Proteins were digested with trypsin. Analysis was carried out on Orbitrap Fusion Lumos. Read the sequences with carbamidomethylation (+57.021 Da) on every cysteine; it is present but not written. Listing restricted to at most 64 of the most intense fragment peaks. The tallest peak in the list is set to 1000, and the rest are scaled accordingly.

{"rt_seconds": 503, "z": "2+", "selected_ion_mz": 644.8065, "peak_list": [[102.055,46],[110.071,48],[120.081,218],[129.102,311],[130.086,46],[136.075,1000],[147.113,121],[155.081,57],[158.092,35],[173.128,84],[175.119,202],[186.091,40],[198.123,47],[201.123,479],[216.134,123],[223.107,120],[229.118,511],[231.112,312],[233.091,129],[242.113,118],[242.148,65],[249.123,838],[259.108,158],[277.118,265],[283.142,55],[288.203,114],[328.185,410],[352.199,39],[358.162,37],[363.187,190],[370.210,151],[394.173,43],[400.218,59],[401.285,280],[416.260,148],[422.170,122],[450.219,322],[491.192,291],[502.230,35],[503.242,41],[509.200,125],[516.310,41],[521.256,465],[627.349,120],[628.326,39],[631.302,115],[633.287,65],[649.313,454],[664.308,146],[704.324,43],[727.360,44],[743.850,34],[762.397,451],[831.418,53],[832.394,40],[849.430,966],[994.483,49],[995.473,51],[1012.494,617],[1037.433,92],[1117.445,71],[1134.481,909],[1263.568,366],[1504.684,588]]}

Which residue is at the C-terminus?
Lysine, symbol K.

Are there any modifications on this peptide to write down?
No, none to report.

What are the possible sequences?
EFYSLQASSEK 0.99

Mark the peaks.
- a1, 102.055
- F immonium, 120.081
- y1-H2O, 129.102
- y1-NH3, 130.086
- Y immonium, 136.075
- y1, 147.113
- int SL-CO, 173.128
- int SL, 201.123
- int LQ, 242.148
- a2, 249.123
- b2-H2O, 259.108
- b2, 277.118
- y3, 363.187
- int SLQA, 400.218
- b3-H2O, 422.170
- y4, 450.219
- y5-H2O, 503.242
- b4-H2O, 509.200
- y5, 521.256
- y6-H2O, 631.302
- y6, 649.313
- y7, 762.397
- y8-H2O, 831.418
- y8, 849.430
- y9-H2O, 994.483
- y9-NH3, 995.473
- y9, 1012.494

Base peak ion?
The ion at m/z 136.075 is Y immonium, corresponding to the immonium ion of tyrosine.

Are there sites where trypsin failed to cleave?
Missed cleavages: none.